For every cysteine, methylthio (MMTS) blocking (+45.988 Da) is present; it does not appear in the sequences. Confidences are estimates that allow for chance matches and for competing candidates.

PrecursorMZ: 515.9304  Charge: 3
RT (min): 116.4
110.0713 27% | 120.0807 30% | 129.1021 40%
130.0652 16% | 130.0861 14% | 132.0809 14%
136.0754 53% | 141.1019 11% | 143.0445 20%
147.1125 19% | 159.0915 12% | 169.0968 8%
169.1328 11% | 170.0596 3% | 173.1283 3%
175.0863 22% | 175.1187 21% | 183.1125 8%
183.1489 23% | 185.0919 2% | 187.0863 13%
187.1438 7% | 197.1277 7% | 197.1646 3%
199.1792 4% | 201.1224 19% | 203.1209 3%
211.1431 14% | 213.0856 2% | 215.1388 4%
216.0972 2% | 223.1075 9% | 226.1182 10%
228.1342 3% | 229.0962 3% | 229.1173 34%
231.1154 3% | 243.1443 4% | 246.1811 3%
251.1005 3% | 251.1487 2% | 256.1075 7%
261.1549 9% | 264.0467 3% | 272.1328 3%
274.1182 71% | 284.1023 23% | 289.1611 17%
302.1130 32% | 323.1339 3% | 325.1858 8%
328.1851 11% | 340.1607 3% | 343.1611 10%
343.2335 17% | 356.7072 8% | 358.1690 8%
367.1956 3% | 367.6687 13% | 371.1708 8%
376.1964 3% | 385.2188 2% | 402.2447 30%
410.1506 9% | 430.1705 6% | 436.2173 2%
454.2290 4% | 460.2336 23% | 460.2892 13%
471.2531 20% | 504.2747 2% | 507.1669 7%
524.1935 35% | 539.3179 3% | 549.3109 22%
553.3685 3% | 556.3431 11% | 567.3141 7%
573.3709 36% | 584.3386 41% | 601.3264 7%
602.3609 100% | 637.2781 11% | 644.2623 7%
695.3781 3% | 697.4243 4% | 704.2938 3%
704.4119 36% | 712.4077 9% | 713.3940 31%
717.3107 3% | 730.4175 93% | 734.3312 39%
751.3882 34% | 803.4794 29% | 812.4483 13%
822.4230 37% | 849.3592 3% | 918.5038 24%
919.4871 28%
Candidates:
1) KNDLILDPINCNK (confident, 99%)
Modifications: only the fixed ones
Elemental formula: C65H112N18O21S2
Monoisotopic mass: 1544.7691 Da
Precursor mass error: +0.2 ppm
Matched intensity: 21%
Cleavages seen: 11 of 12
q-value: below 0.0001
From protein: Translation initiation factor eIF2B subunit gamma (GCD1, P09032)
Location: 346-358
Measured neutral mass: 1544.769 Da
Order taken from the database: K1-N2
Fragment assignments: 129.10 is y1-H2O, 130.09 is y1-NH3, 147.11 is y1, 226.12 is b2-NH3, 243.14 is b2, 261.15 is y2, 340.16 is b3-H2O, 358.17 is b3, 367.67 is y6(2+), 410.15 is y3, 454.23 is b4-NH3, 471.25 is b4, 507.17 is y4-NH3, 524.19 is y4, 556.34 is a5, 567.31 is b5-NH3, 584.34 is b5, 637.28 is y5, 697.42 is b6, 717.31 is y6-NH3, 734.33 is y6, 812.45 is b7, 849.36 is y7

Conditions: Organism of origin: Saccharomyces cerevisiae. Recorded for this sample: material: whole cell lysate, affinity pulldown eluate; medium: YPD; time: mid-exponential phase. Protein digestion was performed with trypsin. The instrument used was Q Exactive.